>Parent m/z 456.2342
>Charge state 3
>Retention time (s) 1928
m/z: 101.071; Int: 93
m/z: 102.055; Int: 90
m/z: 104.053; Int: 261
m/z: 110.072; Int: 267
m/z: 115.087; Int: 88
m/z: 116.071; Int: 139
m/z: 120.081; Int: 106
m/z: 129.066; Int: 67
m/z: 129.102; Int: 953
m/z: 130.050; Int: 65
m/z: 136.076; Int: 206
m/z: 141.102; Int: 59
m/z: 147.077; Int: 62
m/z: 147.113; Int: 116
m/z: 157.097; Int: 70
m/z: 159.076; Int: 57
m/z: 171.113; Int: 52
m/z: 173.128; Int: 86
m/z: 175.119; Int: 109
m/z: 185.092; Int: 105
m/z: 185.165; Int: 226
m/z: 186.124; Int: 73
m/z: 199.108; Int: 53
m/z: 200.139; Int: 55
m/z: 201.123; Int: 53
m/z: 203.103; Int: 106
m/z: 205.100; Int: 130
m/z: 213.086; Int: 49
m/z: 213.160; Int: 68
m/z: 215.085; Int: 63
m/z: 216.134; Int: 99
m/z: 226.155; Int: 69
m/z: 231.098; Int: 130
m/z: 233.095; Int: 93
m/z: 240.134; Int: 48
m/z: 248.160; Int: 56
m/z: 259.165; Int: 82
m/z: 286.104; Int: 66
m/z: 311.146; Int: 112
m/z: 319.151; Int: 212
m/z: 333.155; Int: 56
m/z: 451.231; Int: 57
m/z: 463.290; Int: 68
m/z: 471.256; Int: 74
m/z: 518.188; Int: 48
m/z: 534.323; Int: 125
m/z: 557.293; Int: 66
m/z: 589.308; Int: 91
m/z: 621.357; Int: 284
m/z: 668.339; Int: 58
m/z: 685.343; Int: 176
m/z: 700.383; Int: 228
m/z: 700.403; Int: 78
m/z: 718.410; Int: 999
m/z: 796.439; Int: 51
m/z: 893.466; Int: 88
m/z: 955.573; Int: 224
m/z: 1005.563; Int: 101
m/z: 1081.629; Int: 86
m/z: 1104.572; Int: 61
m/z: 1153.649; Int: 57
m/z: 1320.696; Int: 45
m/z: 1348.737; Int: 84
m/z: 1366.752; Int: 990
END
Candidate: MTESSLPSASKTK [very high, 99%]
Modified residues: none; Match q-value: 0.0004; From protein: Myosin-11 (Myh11, O08638); Position in protein: 634-646; Organism: Mus musculus; Precursor neutral mass: 1365.681 Da; Stretches of unproven order: M1-T2, S4-L6, S10-K11
Peaks accounted for:
718.41,y7
129.10,y1-H2O
621.36,y6
104.05,M immonium
116.07,y2-NH3 2+
205.10,a2
534.32,y5
147.11,y1
1005.56,y10
233.10,b2
102.06,E immonium
700.40,y7-H2O
471.26,internal-PSASK
463.29,y4
215.09,b2-H2O
248.16,y2
518.19,b5-H2O

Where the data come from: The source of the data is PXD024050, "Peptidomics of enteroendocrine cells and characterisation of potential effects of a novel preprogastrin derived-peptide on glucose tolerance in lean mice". The sample originates from Mus musculus. No enzymatic digestion preceded the measurement of these peptides. Acquired on Q Exactive.